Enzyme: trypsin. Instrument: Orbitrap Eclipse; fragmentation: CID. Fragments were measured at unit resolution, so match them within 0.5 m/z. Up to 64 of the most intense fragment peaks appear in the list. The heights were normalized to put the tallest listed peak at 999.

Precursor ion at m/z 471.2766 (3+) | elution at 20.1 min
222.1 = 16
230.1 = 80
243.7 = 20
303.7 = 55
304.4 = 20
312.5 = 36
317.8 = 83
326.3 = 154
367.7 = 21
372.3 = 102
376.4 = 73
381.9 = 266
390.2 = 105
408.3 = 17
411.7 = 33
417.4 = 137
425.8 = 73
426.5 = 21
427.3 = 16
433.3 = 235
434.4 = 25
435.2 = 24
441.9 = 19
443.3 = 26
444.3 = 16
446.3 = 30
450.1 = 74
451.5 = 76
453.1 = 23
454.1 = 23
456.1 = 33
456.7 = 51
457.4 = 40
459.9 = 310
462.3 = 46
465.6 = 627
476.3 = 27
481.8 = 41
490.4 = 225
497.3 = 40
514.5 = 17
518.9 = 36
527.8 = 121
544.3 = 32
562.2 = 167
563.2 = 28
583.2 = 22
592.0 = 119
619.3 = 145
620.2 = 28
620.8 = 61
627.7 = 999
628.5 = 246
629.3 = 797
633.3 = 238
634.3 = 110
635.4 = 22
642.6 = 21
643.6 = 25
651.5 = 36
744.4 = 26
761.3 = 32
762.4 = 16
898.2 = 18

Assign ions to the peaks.
433.3: y2 +GK(+229.16)
562.2: y3 +E
633.3: y4 +A
443.3: b2 +(+229.16)-GR
651.5: b4 +AH
326.3: b4^2+
390.2: b5^2+ +Q
425.8: b6^2+ +A
490.4: b7^2+ +E
518.9: b8^2+ +G
544.3: y3-18
372.3: y5-18^2+
497.3: b3-17
465.6: prec-18^3+
434.4: y2 13C
563.2: y3 13C
634.3: y4 13C

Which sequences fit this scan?
1. (+229.16)-GRAHQAEGK(+229.16) (confidence 0.99)

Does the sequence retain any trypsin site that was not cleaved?
1 missed: after R2.

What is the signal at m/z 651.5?
The ion observed at m/z 651.5 is b4. It represents the first 4 residues (GRAH), charge 1+.

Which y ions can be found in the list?
y2, y3 and y4.

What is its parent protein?
Peroxiredoxin-5, mitochondrial (Prdx5, P99029), residues 134 to 142.